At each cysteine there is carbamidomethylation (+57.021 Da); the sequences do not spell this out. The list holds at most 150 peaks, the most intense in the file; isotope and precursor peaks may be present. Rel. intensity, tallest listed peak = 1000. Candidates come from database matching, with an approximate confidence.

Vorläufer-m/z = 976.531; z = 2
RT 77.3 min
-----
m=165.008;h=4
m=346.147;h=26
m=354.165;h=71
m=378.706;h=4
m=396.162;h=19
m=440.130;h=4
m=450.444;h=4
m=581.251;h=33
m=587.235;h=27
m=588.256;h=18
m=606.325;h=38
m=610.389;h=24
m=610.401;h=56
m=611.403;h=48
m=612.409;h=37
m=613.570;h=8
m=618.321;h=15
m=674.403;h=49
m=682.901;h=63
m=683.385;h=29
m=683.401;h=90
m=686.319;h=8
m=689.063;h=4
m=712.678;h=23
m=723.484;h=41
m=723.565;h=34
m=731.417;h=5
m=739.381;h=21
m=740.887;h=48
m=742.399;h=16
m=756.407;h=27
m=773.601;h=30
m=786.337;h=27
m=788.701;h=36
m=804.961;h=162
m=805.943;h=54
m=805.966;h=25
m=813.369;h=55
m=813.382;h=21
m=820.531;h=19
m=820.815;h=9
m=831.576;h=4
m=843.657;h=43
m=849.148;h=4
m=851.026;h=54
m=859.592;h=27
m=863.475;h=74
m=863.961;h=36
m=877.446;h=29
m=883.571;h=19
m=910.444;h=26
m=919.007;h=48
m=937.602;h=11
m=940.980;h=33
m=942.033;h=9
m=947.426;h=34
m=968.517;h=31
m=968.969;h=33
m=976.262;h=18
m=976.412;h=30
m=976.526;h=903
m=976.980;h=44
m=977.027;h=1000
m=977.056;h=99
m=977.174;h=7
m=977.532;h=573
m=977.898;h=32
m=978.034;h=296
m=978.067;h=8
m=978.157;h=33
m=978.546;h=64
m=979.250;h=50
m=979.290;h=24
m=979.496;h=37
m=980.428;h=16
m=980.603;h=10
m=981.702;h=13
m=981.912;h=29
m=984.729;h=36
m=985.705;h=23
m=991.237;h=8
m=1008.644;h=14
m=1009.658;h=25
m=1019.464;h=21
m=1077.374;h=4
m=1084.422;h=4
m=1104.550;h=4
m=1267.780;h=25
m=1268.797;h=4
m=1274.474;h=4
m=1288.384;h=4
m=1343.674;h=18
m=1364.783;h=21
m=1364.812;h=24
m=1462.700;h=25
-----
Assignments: 610.401 = y5+; 723.484 = y6+; 937.602 = y8+; 1008.644 = y9+; 1267.780 = y11+; 1364.812 = y12+; 682.901 = y12++; 804.961 = y14++; 919.007 = y16++; 588.256 = b5+; 813.382 = b7+; 674.403 = y12-NH3++; 976.526 = prec++; 683.401 = y12++ isotope; 977.027 = prec++ isotope; 977.532 = prec++ 2nd isotope; 978.034 = prec++ 3rd isotope
Leading candidate: DIDPFPQMATLLPLRPK
Match probability: 0.99
Next best: n/a
Mods: none
Chemical formula: C90H146N22O24S
Theoretical neutral mass: 1951.0601 Da
Cleavages seen: 9 of 16
Measured neutral mass: 1951.047 Da
Order not shown by the fragments: I2-D3, P4-F5, T10-L11, P13-K17

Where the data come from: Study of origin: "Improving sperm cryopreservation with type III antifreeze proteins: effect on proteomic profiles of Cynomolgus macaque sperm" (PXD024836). Conditions of this sample: organism: Macaca fascicularis; material: sperm. The proteins had been digested by trypsin. Run on timsTOF Pro.